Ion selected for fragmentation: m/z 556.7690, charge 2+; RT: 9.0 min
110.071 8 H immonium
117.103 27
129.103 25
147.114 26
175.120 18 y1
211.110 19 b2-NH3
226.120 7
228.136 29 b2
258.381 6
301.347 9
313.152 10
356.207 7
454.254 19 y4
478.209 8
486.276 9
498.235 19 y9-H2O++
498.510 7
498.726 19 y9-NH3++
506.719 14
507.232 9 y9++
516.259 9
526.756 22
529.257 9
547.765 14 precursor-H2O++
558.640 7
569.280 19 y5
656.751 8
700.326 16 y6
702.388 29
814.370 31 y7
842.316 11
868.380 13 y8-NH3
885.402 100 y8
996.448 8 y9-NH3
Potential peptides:
  VQANMDAAHR (confidence 0.99)
Precursor mass error: +3.7 ppm | Bond coverage: 7 of 9 | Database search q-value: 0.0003 | Protein match: Peptide chain release factor 3 (prfC, A0A4P6HGU9) | Protein positions: 308-317 | Stretches of unproven order: A7-H9

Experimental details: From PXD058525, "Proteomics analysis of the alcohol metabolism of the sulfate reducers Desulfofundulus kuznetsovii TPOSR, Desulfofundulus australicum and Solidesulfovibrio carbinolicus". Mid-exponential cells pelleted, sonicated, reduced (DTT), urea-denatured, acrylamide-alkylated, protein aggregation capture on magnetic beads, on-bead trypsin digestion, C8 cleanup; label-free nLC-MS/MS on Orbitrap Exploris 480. Sample conditions: material: cells; genotype: wild type; treatment: electron donor: methanol; dose: 20 mM; medium: sulfate basal medium with cobalt and vitamin B12; time: mid-exponential phase. The proteins underwent trypsin digestion. Mass spectrometer Orbitrap Exploris 480, fragmentation HCD.